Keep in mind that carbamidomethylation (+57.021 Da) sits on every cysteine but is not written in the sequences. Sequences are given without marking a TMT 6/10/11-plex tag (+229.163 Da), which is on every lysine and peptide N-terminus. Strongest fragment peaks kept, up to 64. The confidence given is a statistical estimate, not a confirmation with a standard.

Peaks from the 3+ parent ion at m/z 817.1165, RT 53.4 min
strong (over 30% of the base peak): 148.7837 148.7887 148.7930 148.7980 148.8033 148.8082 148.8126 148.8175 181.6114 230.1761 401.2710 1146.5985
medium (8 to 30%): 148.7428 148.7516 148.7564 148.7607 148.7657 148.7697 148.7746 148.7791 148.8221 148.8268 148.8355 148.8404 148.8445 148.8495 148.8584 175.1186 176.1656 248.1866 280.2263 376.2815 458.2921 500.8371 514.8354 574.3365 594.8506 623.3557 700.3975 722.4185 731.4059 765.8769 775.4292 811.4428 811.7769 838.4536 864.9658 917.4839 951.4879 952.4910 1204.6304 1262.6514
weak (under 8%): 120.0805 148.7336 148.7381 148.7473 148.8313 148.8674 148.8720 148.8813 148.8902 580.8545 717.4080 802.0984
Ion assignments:
mz,ion
120.0805,Imm-F
175.1186,y1+
401.2710,b3++
458.2921,b4++
514.8354,b5++
594.8506,b6++
623.3557,y5+
700.3975,b9++
722.4185,y6+
811.4428,parent-NH3+++
811.7769,parent-NH3+++ 13C
951.4879,y8+
952.4910,y8+ 13C
1204.6304,y11+
Possible peptides: {"KVDNLCGPGVNDVSFTLR": "fairly confident"}
Precursor mass error: +3.1 ppm
Explained intensity: 17%
Bonds covered: 10 of 17
Organism: Escherichia coli
Precursor neutral mass: 2448.328 Da
Peptide ends: one end was not made by the enzyme

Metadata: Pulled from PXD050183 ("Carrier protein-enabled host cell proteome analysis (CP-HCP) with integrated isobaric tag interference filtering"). Sample origin: Escherichia coli. Conditions of this sample: strain: DH5-alpha; material: cell lysate digest; medium: LB broth. The sample was digested using trypsin. Spectra were recorded on Orbitrap Fusion using HCD fragmentation.